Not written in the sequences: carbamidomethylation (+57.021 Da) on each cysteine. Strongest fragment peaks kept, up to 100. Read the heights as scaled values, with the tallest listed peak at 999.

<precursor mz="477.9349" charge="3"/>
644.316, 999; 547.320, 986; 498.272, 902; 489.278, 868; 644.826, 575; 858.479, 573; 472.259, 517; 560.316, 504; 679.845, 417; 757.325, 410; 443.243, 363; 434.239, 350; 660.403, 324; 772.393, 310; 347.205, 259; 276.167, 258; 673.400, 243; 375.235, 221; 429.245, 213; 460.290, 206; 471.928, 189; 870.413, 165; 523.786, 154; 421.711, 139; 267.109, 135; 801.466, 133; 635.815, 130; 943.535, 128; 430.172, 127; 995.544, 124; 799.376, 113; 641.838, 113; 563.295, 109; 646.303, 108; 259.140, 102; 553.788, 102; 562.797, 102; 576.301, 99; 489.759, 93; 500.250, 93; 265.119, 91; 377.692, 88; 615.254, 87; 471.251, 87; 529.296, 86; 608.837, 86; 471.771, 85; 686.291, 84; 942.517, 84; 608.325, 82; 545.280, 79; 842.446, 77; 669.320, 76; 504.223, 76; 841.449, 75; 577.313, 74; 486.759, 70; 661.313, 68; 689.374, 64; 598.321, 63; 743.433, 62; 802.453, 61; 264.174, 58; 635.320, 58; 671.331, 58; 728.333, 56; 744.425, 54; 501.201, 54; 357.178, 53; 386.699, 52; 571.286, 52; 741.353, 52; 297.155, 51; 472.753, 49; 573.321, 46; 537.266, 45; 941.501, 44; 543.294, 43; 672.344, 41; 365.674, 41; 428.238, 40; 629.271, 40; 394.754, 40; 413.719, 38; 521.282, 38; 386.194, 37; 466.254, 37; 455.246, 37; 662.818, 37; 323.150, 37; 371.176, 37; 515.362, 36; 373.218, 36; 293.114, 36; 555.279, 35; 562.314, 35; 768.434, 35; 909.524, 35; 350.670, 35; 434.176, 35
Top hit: SRVEGDKLSLATR
Conf.: confident, 99%
Other possibilities: nothing close
Mods: none
Monoisotopic mass: 1430.7841 Da
Bond coverage: 6 of 12
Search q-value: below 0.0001
Protein match: Phosphoglycerate kinase (pgk, Q1D8J0)
Species: Myxococcus xanthus
Measured neutral mass: 1430.783 Da
Ions assigned: 547.320 -> y5; 443.243 -> b8^2; 434.239 -> b8-H2O^2; 660.403 -> y6; 772.393 -> b7; 347.205 -> y3; 276.167 -> y2; 460.290 -> y4; 471.928 -> precursor-H2O^3; 259.140 -> y2-NH3; 377.692 -> b7-H2O^2; 471.771 -> y9-H2O^2; 486.759 -> b9^2; 386.699 -> b7^2; 543.294 -> b10^2; 394.754 -> y7^2
Looks chimeric with: AAYEHGQLANVTR [z=3] - 375.235 -> y3; 489.278 -> y4; 560.316 -> y5; 629.271 -> b6; 673.400 -> y6; 757.325 -> b7; 858.479 -> y8; 870.413 -> b8; 995.544 -> y9

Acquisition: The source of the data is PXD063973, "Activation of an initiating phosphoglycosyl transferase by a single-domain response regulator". Material from Myxococcus xanthus DK 1622 was analysed. Conditions of this sample: strain: DK1622 background; material: cells. Protein cleavage by trypsin. Note that the data were acquired on Orbitrap Exploris 480 with HCD fragmentation.